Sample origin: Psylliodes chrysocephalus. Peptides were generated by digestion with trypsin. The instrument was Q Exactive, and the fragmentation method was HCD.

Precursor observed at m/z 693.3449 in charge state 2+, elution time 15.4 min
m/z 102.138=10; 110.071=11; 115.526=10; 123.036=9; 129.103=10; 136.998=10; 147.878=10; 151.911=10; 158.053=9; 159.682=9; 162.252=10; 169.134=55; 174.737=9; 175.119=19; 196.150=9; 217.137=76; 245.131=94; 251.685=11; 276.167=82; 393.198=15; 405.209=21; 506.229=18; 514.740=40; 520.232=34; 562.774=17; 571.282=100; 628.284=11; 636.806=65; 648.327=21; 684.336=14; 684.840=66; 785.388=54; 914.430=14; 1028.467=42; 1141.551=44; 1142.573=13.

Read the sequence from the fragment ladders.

From precursor m/z 693.3449 and charge 2+, the neutral mass comes to 1384.675 Da.

y series | from C-terminus | start H2O + H+ (19.018):
y1 175.119: +156.101 = R
y2 276.167: +101.048 = T
y3 405.209: +129.042 = E
y4 520.232: +115.023 = D
y5 648.327: +128.095 = K
y6 785.388: +137.061 = H
y7 914.430: +129.042 = E
y8 1028.467: +114.037 = N
y9 1141.551: +113.084 = L/I
MH+ minus the last y ion: 244.13 = perhaps F + P, or L/I + M (order unknown)

Together the steps give (244.13 Da)LNEHKDETR, with each open stretch written as its mass. Any L could be I.

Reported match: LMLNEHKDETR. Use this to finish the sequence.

The gap of 244.13 is LM, calculated 244.125.
Whole peptide: calculated 1384.677 Da, measured 1384.675.

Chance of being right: 99%
Assignments: 110.071 imm(H), 175.119 y1, 217.137 a2, 245.131 b2, 276.167 y2, 393.198 y6^2, 405.209 y3, 506.229 y8-17^2, 514.740 y8^2, 520.232 y4, 562.774 y9-17^2, 571.282 y9^2, 628.284 y10-17^2, 636.806 y10^2, 648.327 y5, 684.336 prec-18^2, 684.840 prec-17^2, 785.388 y6, 914.430 y7, 1028.467 y8, 1141.551 y9